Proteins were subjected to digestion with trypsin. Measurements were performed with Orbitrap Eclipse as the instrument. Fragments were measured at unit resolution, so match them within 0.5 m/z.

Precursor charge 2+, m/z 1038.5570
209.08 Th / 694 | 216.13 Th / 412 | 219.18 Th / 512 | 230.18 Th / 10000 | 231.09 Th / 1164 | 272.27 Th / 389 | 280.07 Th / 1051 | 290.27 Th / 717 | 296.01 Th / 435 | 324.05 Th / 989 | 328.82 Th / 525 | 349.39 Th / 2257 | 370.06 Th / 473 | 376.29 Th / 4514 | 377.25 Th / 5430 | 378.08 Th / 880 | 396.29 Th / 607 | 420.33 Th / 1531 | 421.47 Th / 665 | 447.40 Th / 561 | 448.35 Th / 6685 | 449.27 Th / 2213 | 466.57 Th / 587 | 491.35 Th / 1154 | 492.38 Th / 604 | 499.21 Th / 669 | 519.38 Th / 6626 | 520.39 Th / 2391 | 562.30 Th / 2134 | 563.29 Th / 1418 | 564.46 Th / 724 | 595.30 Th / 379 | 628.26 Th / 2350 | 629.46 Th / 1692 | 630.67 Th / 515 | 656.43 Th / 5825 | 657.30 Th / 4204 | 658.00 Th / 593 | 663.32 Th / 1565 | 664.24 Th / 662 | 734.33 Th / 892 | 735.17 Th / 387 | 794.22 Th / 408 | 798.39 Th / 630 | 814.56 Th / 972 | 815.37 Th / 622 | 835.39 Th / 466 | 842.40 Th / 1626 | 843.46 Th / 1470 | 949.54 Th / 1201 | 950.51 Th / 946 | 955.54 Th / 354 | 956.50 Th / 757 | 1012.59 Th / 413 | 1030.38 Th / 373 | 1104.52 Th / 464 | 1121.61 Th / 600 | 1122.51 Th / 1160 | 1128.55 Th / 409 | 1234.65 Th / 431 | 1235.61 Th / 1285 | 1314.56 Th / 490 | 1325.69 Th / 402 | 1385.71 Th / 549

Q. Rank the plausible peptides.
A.
1. [TMT6plex]-FAAHWLGDNTATWK[TMT6plex] - confident

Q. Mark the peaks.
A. 349.39 a1 | 376.29 y1 | 377.25 b1 | 378.08 b1 isotope | 420.33 a2 | 448.35 b2 | 449.27 b2 isotope | 491.35 a3 | 519.38 b3 | 520.39 b3 isotope | 562.30 y2 | 628.26 a4 | 656.43 b4 | 663.32 y3 | 664.24 y3 isotope | 734.33 y4 | 735.17 y4 isotope | 814.56 a5 | 835.39 y5 | 842.40 b5 | 949.54 y6 | 955.54 b6 | 1012.59 b7 | 1104.52 y8-NH3 | 1121.61 y8 | 1234.65 y9 | 1325.69 b10-NH3 | 1385.71 a11

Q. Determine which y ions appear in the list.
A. y1, y2, y3, y4, y5, y6, y8 and y9.

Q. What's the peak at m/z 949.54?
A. At m/z 949.54: y6, corresponding to the last 6 residues (NTATWK), charge 1+.